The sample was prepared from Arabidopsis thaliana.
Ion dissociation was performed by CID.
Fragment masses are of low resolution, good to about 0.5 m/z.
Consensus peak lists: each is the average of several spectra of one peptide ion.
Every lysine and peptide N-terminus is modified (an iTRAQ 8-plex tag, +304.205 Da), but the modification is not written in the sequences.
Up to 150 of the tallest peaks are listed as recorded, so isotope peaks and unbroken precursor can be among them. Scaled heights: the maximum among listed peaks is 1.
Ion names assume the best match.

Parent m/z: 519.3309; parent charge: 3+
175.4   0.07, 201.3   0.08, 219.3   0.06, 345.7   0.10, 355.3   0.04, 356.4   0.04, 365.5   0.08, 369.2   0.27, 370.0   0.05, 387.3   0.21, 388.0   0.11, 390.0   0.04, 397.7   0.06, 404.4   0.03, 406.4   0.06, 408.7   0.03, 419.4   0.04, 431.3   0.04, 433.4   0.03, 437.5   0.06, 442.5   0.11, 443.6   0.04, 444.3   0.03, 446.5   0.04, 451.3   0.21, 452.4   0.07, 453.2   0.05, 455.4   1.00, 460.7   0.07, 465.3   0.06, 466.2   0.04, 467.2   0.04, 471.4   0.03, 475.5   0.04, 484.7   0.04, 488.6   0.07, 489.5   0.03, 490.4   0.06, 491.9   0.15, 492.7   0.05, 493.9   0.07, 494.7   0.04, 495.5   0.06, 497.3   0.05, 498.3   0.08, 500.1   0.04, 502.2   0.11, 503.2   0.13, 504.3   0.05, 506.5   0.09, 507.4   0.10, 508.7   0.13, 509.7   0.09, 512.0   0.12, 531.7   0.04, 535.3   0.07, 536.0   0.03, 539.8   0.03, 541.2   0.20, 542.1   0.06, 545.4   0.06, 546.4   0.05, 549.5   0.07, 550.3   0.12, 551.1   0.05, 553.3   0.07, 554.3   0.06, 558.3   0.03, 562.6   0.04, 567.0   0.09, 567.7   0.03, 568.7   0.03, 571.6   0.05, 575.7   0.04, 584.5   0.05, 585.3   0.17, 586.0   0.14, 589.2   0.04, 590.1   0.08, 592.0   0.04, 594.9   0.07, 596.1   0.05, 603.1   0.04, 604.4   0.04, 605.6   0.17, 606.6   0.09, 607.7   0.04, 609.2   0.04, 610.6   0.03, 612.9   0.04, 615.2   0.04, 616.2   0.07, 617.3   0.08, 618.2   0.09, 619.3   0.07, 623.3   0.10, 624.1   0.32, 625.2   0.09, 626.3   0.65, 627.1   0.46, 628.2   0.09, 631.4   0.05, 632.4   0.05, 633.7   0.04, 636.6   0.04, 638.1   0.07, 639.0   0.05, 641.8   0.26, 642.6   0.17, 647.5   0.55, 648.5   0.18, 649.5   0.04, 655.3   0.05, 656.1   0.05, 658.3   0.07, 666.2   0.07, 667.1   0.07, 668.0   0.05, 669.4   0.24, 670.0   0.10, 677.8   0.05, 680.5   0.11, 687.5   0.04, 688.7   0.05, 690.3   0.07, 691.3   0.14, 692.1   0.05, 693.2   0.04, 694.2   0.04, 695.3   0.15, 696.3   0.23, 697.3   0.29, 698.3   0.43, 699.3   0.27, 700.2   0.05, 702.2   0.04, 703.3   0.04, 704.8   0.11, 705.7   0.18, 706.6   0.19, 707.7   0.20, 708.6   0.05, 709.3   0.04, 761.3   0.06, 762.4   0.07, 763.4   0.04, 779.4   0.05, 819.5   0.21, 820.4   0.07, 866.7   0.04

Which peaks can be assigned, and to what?
387.3 -> y3+; 647.5 -> y5+; 762.4 -> y6+; 819.5 -> y7+; 455.4 -> b3++; 512.0 -> b4++; 369.2 -> y3-H2O+ or b1++; 648.5 -> y5+ 13C; 763.4 -> y6+ 13C; 820.4 -> y7+ 13C

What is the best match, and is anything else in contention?
KGDLFLVR (very high, 99%)

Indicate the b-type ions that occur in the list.
b3 and b4.

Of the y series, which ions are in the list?
y3, y5, y6 and y7.